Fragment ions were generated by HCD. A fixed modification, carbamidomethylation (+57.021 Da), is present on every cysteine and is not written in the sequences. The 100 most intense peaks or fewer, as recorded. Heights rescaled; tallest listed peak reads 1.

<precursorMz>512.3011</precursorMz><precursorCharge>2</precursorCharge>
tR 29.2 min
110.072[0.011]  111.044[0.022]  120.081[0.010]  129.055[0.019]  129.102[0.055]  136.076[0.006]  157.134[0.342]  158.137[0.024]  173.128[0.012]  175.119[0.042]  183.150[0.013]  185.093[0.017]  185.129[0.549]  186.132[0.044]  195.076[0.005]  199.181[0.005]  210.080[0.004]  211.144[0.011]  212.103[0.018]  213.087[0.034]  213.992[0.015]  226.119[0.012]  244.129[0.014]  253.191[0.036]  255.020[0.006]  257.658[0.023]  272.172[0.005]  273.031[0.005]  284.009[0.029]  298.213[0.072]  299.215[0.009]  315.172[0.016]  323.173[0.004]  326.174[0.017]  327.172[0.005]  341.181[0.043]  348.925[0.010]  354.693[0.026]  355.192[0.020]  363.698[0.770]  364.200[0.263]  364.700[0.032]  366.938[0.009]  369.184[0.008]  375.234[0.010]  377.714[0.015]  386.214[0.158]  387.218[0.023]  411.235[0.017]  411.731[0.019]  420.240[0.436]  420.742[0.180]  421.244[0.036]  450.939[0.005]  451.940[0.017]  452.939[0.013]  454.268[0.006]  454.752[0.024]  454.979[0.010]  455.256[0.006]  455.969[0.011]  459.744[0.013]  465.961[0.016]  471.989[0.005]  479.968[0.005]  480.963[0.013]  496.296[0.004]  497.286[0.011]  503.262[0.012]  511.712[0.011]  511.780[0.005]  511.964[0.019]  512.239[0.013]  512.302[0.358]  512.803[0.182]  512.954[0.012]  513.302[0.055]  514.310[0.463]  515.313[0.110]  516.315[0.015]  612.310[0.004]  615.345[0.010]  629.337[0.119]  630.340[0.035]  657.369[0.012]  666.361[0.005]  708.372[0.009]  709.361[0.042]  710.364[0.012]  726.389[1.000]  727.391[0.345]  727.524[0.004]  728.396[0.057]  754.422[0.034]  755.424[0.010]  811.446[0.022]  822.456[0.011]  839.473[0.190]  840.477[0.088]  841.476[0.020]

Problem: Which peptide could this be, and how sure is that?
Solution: AILPDKPNR, 0.99

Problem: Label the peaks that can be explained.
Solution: {"175.119": "y1", "386.214": "y3", "514.310": "y4", "257.658": "y4++", "629.337": "y5", "315.172": "y5++", "726.389": "y6", "363.698": "y6++", "839.473": "y7", "420.240": "y7++", "185.129": "b2", "298.213": "b3", "369.184": "y3-NH3", "496.296": "y4-H2O", "497.286": "y4-NH3", "612.310": "y5-NH3", "708.372": "y6-H2O", "709.361": "y6-NH3", "354.693": "y6-H2O++", "411.235": "y7-H2O++", "411.731": "y7-NH3++", "157.134": "a2", "512.302": "p++", "183.150": "int. LP-CO", "185.093": "int. PD-CO", "211.144": "int. LP", "212.103": "int. PN", "213.087": "int. PD", "244.129": "int. DK", "326.174": "int. LPD", "341.181": "int. PDK", "454.268": "int. LPDK", "158.137": "a2 isotope", "186.132": "b2 isotope", "299.215": "b3 isotope", "355.192": "y6-H2O++ isotope", "364.200": "y6++ isotope", "364.700": "y6++ 2nd isotope", "387.218": "y3 isotope", "420.742": "y7++ isotope", "421.244": "y7++ 2nd isotope", "512.803": "p++ isotope", "513.302": "p++ 2nd isotope", "515.313": "y4 isotope", "516.315": "y4 2nd isotope", "630.340": "y5 isotope", "710.364": "y6-NH3 isotope", "727.391": "y6 isotope", "728.396": "y6 2nd isotope", "840.477": "y7 isotope", "841.476": "y7 2nd isotope"}